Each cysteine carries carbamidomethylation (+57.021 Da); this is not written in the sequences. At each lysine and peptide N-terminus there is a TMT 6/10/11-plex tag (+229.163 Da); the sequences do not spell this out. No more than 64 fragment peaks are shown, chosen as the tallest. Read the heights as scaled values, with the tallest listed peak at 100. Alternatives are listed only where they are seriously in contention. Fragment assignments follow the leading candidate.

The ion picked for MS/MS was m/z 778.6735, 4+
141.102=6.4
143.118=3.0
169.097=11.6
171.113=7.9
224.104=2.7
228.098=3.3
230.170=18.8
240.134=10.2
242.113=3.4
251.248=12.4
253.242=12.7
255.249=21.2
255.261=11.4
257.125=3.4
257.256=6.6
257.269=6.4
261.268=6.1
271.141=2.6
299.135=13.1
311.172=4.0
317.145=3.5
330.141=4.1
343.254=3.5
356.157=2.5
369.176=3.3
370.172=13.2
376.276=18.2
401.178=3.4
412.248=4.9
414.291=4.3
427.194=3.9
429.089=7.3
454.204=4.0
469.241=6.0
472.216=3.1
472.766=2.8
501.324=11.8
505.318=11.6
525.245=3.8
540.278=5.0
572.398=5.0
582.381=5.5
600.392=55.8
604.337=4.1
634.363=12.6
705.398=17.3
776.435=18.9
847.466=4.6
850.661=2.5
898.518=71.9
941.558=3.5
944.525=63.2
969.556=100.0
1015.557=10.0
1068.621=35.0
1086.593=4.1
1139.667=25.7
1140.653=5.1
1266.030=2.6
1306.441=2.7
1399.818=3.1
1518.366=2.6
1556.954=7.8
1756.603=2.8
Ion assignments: y1 +K = 376.276, y2 +E = 505.318, y3 +E = 634.363, y4 +A = 705.398, y5 +A = 776.435, y6 +A = 847.466, y7 +P = 944.525, y7++ = 472.766, y8 +A = 1015.557, y9 +A = 1086.593, b1 +L = 343.254, b2 +A = 414.291, b3 +S = 501.324, b4 +V = 600.392, b8 = 898.518, b9 +A = 969.556, b10 +V = 1068.621, b11 +A = 1139.667, b4-H2O = 582.381, a4 = 572.398, a9 = 941.558, int. AP-CO = 141.102, int. AV-CO = 143.118, int. AP = 169.097, int. AV = 171.113, int. PSG-H2O = 224.104, int. AAP = 240.134, int. PSG = 242.113, int. GGAA = 257.125, int. AAAG = 271.141, int. PSGG = 299.135, int. AAAP = 311.172, int. ASSA = 317.145, int. PSGGA = 370.172, int. PSGGAV = 469.241, whole tag = 230.170
Likeliest peptide: LASVPSGGAVAVASSAAAGSGGAAAPAAAEEK
Posterior probability: 0.99
Molecular formula: C127[13C]8H225N35[15N]2O46; Precursor error: +1.1 ppm; Share of listed intensity explained: 79%; Protein: Large ribosomal subunit protein P2 (A0A3Q2FYG6); Protein positions: 62-93; Species: Cyprinodon variegatus; Measured neutral mass: 3110.665 Da; Order not fixed by the main ion series: P5-G8, V12-A23

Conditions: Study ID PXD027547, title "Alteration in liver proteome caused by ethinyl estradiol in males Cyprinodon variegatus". The sample under study is from Cyprinodon variegatus. Sample details: run type: fraction series; material: liver; sex: male; TMT mix: 5 ethinyl estradiol 100 ng/L pools and 5 solvent control (DMSO) pools; time: 7 days exposure. Protein digestion was performed with trypsin. Acquisition was done on LTQ Orbitrap Elite.